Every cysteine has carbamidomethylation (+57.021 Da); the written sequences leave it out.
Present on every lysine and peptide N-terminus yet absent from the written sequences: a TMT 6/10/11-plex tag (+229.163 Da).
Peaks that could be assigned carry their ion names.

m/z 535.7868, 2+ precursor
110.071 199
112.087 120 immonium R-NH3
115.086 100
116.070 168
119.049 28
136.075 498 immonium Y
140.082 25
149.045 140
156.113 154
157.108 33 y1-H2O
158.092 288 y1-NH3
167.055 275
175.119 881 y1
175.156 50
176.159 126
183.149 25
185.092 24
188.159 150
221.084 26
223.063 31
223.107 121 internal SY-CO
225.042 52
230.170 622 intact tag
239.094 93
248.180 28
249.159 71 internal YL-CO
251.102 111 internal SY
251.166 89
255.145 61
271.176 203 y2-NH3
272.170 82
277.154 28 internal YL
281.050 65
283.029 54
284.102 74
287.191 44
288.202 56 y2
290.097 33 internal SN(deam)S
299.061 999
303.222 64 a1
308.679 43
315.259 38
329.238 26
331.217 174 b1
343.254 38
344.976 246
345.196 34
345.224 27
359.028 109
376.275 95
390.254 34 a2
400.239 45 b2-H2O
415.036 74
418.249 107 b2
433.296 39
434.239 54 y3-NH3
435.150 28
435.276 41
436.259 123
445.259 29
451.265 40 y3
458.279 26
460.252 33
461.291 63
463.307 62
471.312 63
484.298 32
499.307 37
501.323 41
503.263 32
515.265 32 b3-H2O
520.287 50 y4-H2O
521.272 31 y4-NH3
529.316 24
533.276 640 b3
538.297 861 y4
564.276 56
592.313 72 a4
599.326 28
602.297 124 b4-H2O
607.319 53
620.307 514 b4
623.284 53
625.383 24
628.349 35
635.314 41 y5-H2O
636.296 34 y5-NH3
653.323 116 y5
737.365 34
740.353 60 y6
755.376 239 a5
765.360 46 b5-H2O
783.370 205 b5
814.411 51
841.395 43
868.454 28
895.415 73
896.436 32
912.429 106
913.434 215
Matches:
  TSN(deam)SYLR 99%
Theoretical neutral mass: 1069.5607 Da
Precursor mass error: -1.5 ppm
Explained intensity: 55%
Cleavages seen: 6 of 6
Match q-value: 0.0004
Taxon: Homo sapiens

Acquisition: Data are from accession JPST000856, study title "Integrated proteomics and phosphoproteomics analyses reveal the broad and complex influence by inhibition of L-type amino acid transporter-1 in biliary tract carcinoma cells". Sample: Homo sapiens. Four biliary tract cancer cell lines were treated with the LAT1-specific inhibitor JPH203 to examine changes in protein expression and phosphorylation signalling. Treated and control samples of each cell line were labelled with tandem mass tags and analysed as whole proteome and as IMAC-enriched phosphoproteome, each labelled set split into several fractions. Experimental condition: strain: KKU-213; material: biliary tract cancer cells; extract: whole proteome. Enzyme: trypsin. Spectra from Q Exactive.